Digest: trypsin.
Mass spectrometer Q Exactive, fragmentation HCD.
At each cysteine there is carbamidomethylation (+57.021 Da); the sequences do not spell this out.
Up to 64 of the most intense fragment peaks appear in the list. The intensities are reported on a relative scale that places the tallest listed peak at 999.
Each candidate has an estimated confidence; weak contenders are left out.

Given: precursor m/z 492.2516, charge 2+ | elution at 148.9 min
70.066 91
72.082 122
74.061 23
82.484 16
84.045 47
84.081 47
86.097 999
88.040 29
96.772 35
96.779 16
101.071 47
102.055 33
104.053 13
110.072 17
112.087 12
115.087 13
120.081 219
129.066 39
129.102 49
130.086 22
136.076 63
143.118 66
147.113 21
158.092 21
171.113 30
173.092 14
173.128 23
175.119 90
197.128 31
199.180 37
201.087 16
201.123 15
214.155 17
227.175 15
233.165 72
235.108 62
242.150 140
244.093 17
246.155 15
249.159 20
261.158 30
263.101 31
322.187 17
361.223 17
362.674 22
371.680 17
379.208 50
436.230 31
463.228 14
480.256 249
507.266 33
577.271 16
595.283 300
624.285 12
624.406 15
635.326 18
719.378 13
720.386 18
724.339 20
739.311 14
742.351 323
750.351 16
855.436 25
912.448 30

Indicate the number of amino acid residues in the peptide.
A total of 9 residues.

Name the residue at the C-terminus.
The residue is arginine (R).

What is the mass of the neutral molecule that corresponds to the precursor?
Multiplying (m/z − 1.00728) by 2 gives a neutral mass of 982.489 Da.

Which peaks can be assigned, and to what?
y1+ at 175.119; y2+ at 322.187; y3+ at 379.208; y4+ at 480.256; y5+ at 595.283; y6+ at 742.351; y6++ at 371.680; y7+ at 855.436; y8+ at 912.448; b2+ at 129.066; b3+ at 242.150; y1-NH3+ at 158.092; y4-NH3+ at 463.228; y5-H2O+ at 577.271; y6-H2O+ at 724.339; y6-H2O++ at 362.674; a2+ at 101.071; a3+ at 214.155; int GL-CO at 143.118; int GL at 171.113; int LF-CO at 233.165; int FD-CO at 235.108; int LF at 261.158; int FD at 263.101; Imm-T at 74.061; Imm-L/I at 86.097; Imm-D at 88.040; Imm-R-NH3 at 112.087; Imm-F at 120.081

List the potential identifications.
AGLFDTGFR
Confidence: almost certain, 99%
Other possibilities: none

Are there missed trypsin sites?
Count: 0.

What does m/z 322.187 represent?
m/z 322.187 = y2+; the last 2 residues (FR), charge 1+.